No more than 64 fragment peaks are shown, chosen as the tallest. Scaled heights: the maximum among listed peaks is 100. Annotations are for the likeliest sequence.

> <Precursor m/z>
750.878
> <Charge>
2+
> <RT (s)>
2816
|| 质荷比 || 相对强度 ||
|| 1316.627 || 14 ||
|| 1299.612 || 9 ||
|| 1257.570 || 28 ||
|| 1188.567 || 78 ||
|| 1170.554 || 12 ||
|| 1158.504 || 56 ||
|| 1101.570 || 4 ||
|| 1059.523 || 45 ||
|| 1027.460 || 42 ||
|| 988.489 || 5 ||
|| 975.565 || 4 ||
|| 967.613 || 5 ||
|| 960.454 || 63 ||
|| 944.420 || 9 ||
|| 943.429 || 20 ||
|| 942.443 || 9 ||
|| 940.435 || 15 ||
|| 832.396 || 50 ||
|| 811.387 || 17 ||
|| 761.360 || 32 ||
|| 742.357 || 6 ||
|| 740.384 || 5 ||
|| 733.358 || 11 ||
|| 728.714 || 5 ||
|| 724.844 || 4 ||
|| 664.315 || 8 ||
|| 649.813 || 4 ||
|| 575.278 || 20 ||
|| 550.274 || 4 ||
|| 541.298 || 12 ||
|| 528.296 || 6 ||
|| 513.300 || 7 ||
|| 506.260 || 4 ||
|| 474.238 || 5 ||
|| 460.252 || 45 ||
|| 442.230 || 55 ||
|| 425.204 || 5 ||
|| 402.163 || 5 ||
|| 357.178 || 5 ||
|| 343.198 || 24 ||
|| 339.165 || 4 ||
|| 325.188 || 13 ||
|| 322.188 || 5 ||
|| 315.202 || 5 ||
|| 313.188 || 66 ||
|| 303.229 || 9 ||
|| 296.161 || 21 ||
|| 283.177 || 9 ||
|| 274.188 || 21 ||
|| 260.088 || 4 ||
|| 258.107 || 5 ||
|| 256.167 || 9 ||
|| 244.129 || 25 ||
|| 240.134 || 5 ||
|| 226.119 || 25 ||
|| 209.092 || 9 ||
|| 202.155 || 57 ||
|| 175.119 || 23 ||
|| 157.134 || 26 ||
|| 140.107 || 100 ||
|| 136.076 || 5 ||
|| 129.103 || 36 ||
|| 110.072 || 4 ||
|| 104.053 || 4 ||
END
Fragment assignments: a1 = 157.13; y1 = 175.12; internal QE = 258.11; y2 = 274.19; b2-NH3 = 296.16; b2 = 313.19; internal QEV-H2O = 339.17; internal QEV = 357.18; b3-NH3 = 425.20; b3 = 442.23; y4 = 460.25; a4 = 513.30; b4 = 541.30; y5 = 575.28; y11-H2O++ = 649.81; parent-NH3++ = 742.36; y6 = 761.36; y7 = 832.40; y8-H2O = 942.44; y8-NH3 = 943.43; y8 = 960.45; y9 = 1059.52; y10-H2O = 1170.55; y10 = 1188.57; y11 = 1316.63
Candidates:
#1 K(prop)QEVQAWDGEVR	90%
Monoisotopic mass: 1499.7369 Da
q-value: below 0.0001
Protein: Ubiquitin carboxyl-terminal hydrolase 5 (USP5, P45974)
Residues: 163-174
Observed mass: 1499.741 Da
Stretches of unproven order: G9-E10

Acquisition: Sample source (organism): Homo sapiens. The sample: strain: U2OS; material: cells (histone gel bands from total extract). Proteins were digested with trypsin. Acquired on Q Exactive HF with HCD.